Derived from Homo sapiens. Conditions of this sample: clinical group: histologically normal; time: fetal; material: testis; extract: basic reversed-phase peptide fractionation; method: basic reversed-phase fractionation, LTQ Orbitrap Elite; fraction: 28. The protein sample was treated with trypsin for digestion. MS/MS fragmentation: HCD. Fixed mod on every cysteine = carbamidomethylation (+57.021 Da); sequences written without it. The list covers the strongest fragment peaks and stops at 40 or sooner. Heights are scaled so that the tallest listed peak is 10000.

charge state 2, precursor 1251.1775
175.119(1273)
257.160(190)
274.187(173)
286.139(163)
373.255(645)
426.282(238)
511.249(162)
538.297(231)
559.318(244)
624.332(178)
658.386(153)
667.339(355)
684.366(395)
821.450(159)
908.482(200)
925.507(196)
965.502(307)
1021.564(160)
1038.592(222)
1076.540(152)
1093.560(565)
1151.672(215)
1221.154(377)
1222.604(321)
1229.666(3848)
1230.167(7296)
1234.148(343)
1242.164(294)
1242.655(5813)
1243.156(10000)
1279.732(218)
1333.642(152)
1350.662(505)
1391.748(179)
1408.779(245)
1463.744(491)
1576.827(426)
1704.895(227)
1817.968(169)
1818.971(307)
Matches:
1) (+43.01)-LLREELQLLQEQGSYVGEVVR	99%
Mods: carbamylation on the N-terminus | Formula: C109H181N31O36 | Calculated monoisotopic mass: 2500.3286 Da | Precursor error: +4.8 ppm | Matched intensity: 68% | Cleavages seen: 16 of 20 | Taxon: Homo sapiens | Order taken from the database: L1-R3, G17-E18
Annotated peaks: 1243.16 parent-NH3++ M+1 | 1242.66 parent-NH3++ | 175.12 y1 | 373.26 y3 | 1093.56 y10 | 1350.66 y12 | 1463.74 y13 | 1576.83 y14 | 684.37 b5 | 667.34 b5-NH3 | 1222.60 y11 | 965.50 y9 | 1818.97 y16 M+1 | 1242.16 parent-H2O++ | 1408.78 b11 | 559.32 y5 | 426.28 b3 | 538.30 b4-NH3 | 1704.90 y15 | 1038.59 b8 | 1279.73 b10 | 1151.67 b9 | 908.48 y8 | 925.51 b7 | 257.16 y2-NH3 | 1391.75 b11-NH3 | 274.19 y2 | 1817.97 y16 | 286.14 int(VGE) | 1021.56 b8-NH3 | 821.45 y7 | 658.39 y6 | 1333.64 y12-NH3 | 1076.54 y10-NH3